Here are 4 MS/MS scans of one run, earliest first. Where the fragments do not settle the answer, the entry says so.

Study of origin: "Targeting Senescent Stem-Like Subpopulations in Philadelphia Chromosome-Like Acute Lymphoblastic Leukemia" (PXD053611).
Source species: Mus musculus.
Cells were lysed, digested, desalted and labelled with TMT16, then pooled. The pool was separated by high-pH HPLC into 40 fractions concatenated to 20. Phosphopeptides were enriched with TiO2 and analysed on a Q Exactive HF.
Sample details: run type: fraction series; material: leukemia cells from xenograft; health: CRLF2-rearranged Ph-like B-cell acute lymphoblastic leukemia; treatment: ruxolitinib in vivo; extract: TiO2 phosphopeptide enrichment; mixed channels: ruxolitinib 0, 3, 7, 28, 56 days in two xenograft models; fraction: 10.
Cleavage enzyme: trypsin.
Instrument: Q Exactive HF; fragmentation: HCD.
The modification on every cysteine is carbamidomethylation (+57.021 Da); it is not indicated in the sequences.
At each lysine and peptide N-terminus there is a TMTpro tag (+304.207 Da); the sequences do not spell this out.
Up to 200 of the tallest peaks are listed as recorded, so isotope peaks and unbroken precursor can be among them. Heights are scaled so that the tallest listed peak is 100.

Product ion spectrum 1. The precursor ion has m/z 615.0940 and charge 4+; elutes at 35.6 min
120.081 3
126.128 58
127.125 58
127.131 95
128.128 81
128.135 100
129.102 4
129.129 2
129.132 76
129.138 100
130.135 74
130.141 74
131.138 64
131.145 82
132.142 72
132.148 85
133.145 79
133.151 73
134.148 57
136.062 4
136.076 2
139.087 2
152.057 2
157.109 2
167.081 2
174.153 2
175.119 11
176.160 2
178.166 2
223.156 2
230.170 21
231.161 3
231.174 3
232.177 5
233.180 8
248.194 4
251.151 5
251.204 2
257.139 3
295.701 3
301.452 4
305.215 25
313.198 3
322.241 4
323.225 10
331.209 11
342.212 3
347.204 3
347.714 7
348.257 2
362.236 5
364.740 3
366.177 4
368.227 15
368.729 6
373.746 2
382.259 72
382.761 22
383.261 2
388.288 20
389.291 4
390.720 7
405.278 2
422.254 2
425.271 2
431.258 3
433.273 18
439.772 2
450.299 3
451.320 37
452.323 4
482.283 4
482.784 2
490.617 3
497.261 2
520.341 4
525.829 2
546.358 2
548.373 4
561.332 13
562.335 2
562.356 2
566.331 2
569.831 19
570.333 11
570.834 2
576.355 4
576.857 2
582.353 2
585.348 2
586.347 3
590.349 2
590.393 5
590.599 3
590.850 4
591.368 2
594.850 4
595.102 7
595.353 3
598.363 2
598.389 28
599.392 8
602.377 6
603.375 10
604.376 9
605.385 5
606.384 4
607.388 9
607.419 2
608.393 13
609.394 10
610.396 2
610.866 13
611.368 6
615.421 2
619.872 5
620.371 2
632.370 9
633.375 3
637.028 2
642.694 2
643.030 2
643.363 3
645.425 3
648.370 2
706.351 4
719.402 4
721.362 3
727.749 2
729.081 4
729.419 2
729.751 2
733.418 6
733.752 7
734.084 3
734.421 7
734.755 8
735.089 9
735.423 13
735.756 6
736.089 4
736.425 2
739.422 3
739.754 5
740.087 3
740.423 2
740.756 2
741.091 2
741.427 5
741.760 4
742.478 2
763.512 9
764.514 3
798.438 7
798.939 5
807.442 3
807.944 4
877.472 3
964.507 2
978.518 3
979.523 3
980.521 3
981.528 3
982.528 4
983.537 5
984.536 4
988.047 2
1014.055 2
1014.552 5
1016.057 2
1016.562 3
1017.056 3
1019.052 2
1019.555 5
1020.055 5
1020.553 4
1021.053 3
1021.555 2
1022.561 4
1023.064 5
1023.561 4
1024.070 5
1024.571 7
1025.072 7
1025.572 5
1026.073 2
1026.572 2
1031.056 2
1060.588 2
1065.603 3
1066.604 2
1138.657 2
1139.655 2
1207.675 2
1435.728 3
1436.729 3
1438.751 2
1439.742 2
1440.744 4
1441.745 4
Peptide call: QQASKSPY[+79.9663]N[+0.9840]GVRK picked at isotope +1
Confidence: leaning
Observed mass: 2456.347 Da (M+1 peak)
Peak assignments: 126.128 reporter, 127.125 reporter, 127.131 reporter, 128.128 reporter, 128.135 reporter, 129.129 reporter, 129.132 reporter, 129.138 reporter, 130.135 reporter, 130.141 reporter, 131.138 reporter, 131.145 reporter, 132.142 reporter, 132.148 reporter, 133.145 reporter, 133.151 reporter, 134.148 reporter, 136.076 imm(Y), 295.701 y2-NH3++, 305.215 intact tag, 313.198 internal GVR, 373.746 y4-NH3++, 382.259 y4++, 382.761 y4++ iso1, 383.261 y4++ iso2, 405.278 a1, 431.258 y5-NH3++, 433.273 b1, 439.772 y5++, 451.320 y1, 452.323 y1 iso1, 561.332 b2, 562.335 b2 iso1, 576.355 b5++, 576.857 b5++ iso1, 590.349 parent-H3PO4++++, 590.393 y2-NH3, 590.599 parent-H3PO4++++ iso1, 590.850 parent-H3PO4++++ iso2, 607.419 y2, 610.866 b6-H2O++, 611.368 b6-H2O++ iso1, 619.872 b6++, 620.371 b6++ iso1, 632.370 b3, 633.375 b3 iso1, 719.402 b4, 763.512 y4, 764.514 y4 iso1

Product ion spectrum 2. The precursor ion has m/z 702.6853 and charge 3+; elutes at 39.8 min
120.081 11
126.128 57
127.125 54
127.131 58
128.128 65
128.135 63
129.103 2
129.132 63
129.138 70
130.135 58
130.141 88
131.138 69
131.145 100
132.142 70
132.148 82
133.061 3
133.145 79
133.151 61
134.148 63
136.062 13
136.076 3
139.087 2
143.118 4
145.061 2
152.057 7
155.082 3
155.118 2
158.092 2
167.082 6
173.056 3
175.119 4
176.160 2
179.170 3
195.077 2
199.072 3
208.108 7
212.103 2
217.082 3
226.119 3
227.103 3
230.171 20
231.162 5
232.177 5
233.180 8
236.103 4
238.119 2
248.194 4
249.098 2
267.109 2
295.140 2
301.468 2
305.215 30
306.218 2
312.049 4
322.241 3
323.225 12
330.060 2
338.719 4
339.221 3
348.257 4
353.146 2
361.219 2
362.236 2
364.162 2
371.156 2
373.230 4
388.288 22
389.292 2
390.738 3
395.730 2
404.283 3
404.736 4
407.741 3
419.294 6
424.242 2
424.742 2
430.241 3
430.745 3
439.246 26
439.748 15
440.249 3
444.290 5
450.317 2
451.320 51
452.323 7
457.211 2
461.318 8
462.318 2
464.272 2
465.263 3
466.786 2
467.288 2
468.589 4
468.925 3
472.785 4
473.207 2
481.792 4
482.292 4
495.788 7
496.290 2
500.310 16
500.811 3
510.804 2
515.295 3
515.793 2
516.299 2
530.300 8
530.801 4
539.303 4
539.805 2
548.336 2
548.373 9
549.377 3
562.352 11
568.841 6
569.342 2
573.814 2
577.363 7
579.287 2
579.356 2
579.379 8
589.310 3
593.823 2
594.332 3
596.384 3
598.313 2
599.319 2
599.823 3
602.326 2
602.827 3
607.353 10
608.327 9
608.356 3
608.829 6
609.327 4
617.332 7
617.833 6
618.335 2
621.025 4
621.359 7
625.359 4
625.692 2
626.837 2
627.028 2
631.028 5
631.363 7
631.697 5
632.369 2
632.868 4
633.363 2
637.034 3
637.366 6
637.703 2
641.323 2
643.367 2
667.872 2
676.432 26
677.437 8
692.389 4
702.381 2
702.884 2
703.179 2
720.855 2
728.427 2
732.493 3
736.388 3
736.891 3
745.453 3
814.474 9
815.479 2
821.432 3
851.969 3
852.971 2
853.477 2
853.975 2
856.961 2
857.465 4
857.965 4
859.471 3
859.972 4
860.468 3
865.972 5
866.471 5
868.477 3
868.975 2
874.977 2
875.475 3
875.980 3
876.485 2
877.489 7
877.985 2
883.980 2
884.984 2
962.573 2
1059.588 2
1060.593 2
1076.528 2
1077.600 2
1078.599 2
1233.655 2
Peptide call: RYPSS[+79.9663]ISSS[+79.9663]PQK picked at isotope +1
Confidence: leaning
Also possible: RYPS[+79.9663]SISSS[+79.9663]PQK picked at isotope +1 (doubtful)
Observed mass: 2105.034 Da (M+1 peak)
Peak assignments for the first candidate: 126.128 reporter, 127.125 reporter, 127.131 reporter, 128.128 reporter, 128.135 reporter, 129.132 reporter, 129.138 reporter, 130.135 reporter, 130.141 reporter, 131.138 reporter, 131.145 reporter, 132.142 reporter, 132.148 reporter, 133.145 reporter, 133.151 reporter, 134.148 reporter, 136.076 imm(Y), 231.162 b1++, 305.215 intact tag, 306.218 intact tag iso1, 338.719 y3++, 339.221 y3++ iso1, 361.219 b3++, 373.230 y4-H3PO4++, 395.730 b4-H2O++, 404.736 b4++, 439.246 b5-H3PO4++, 439.748 b5-H3PO4++ iso1, 440.249 b5-H3PO4++ iso2, 451.320 y1, 452.323 y1 iso1, 461.318 b1, 462.318 b1 iso1, 495.788 b6-H3PO4++, 496.290 b6-H3PO4++ iso1, 539.303 b7-H3PO4++, 539.805 b7-H3PO4++ iso1, 562.352 y2-NH3, 579.287 b7-H2O++, 579.379 y2, 596.384 a2, 607.353 b2-NH3, 608.356 b2-NH3 iso1, 676.432 y3, 677.437 y3 iso1, 745.453 y4-H3PO4, 877.489 b5-H3PO4, 1077.600 b7-H3PO4, 1078.599 b7-H3PO4 iso1

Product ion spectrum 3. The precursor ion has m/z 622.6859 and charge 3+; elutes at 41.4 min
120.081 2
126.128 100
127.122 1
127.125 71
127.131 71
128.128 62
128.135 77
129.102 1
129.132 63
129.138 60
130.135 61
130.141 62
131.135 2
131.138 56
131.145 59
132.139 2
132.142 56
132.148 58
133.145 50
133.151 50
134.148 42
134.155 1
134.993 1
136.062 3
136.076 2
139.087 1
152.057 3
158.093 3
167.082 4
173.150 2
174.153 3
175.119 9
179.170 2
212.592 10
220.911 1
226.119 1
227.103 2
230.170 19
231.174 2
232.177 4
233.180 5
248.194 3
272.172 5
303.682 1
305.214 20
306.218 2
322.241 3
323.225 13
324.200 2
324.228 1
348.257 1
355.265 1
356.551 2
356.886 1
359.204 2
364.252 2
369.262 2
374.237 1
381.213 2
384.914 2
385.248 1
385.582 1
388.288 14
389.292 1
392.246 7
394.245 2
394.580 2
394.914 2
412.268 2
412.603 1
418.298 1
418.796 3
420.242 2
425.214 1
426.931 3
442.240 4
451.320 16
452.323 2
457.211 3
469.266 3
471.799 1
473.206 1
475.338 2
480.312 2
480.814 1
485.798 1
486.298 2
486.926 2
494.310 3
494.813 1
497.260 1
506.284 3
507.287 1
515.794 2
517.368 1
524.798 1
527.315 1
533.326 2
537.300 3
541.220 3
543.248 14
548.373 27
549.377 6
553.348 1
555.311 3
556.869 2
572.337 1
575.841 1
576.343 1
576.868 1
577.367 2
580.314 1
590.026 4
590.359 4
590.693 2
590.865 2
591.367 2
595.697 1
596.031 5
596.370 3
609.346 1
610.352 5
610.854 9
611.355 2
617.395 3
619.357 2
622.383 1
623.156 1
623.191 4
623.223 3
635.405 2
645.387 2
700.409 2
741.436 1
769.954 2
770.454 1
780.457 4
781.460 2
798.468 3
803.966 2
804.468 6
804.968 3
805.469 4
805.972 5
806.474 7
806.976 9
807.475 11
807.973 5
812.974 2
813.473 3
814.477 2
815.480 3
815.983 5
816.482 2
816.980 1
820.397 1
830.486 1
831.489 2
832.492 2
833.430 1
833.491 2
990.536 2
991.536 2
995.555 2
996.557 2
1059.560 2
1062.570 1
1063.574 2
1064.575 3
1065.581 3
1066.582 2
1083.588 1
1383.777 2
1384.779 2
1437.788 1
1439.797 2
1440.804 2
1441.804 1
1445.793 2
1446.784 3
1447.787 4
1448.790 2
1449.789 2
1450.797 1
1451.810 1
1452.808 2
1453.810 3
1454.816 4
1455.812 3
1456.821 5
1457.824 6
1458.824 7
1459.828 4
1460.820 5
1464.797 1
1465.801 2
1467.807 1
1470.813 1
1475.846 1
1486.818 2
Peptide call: SYKYS[+79.9663]PK picked at isotope +1
Confidence: fairly confident
Backbone bonds with an ion: 6 of 6; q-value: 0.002; Observed mass: 1865.036 Da (M+1 peak); Order not fixed by the main ion series: none
Peak assignments: 126.128 reporter, 127.122 reporter, 127.125 reporter, 127.131 reporter, 128.128 reporter, 128.135 reporter, 129.132 reporter, 129.138 reporter, 130.135 reporter, 130.141 reporter, 131.135 reporter, 131.138 reporter, 131.145 reporter, 132.139 reporter, 132.142 reporter, 132.148 reporter, 133.145 reporter, 133.151 reporter, 134.148 reporter, 134.155 reporter, 136.076 imm(Y), 305.214 intact tag, 306.218 intact tag iso1, 364.252 a1, 392.246 b1, 451.320 y1, 452.323 y1 iso1, 485.798 b3-NH3++, 486.298 b3-NH3++ iso1, 494.310 b3++, 494.813 b3++ iso1, 527.315 a2, 537.300 b2-H2O, 548.373 y2, 549.377 y2 iso1, 555.311 b2, 575.841 b4++, 576.343 b4++ iso1, 610.352 b5-H3PO4++, 610.854 b5-H3PO4++ iso1, 611.355 b5-H3PO4++ iso2, 617.395 y3-H3PO4, 780.457 y4-H3PO4, 781.460 y4-H3PO4 iso1

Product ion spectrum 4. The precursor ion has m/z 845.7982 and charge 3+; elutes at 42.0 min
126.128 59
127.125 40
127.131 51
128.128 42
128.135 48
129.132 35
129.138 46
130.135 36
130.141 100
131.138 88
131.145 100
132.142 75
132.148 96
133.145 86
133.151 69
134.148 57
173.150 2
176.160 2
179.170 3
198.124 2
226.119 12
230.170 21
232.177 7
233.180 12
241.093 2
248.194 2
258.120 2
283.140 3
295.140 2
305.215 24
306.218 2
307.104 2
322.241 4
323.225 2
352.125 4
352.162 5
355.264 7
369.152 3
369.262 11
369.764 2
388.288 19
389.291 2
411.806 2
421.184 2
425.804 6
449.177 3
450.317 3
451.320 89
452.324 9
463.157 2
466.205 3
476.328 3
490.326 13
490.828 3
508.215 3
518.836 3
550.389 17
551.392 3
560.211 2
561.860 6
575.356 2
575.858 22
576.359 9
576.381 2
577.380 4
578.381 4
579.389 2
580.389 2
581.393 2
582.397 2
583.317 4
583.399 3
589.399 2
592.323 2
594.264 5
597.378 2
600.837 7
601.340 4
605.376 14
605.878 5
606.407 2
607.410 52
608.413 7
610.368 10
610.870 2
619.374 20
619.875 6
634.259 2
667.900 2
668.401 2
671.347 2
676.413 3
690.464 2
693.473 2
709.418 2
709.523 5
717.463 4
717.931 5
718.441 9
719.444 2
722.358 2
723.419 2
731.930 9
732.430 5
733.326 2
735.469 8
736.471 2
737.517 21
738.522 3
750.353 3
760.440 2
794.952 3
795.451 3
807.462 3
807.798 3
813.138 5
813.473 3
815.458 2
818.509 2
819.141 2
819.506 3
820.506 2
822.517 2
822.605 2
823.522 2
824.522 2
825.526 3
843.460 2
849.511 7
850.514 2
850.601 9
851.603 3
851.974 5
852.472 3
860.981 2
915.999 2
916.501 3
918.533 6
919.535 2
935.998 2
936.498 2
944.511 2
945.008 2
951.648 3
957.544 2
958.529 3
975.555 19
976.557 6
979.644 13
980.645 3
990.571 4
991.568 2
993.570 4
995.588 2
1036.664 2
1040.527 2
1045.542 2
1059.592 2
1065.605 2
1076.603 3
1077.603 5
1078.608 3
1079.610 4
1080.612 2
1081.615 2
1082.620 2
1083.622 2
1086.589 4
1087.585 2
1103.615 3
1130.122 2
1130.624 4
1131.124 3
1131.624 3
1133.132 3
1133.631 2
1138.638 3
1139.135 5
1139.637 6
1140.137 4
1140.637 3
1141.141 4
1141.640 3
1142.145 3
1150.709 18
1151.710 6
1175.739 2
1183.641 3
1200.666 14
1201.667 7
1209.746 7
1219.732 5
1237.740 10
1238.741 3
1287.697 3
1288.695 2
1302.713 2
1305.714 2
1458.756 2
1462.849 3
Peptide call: KIEFY[+79.9663]KDS[+79.9663]K picked at isotope +1
Confidence: fairly confident
Backbone bonds with an ion: 4 of 8; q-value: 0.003; Observed mass: 2534.373 Da (M+1 peak); Order not fixed by the main ion series: F4-S8
Peak assignments: 126.128 reporter, 127.125 reporter, 127.131 reporter, 128.128 reporter, 128.135 reporter, 129.132 reporter, 129.138 reporter, 130.135 reporter, 130.141 reporter, 131.138 reporter, 131.145 reporter, 132.142 reporter, 132.148 reporter, 133.145 reporter, 133.151 reporter, 134.148 reporter, 305.215 intact tag, 306.218 intact tag iso1, 369.262 b1++, 369.764 b1++ iso1, 425.804 b2++, 451.320 y1, 452.324 y1 iso1, 490.326 b3++, 490.828 b3++ iso1, 709.523 a1, 737.517 b1, 738.522 b1 iso1, 822.605 a2, 850.601 b2, 851.603 b2 iso1, 951.648 a3, 979.644 b3, 980.645 b3 iso1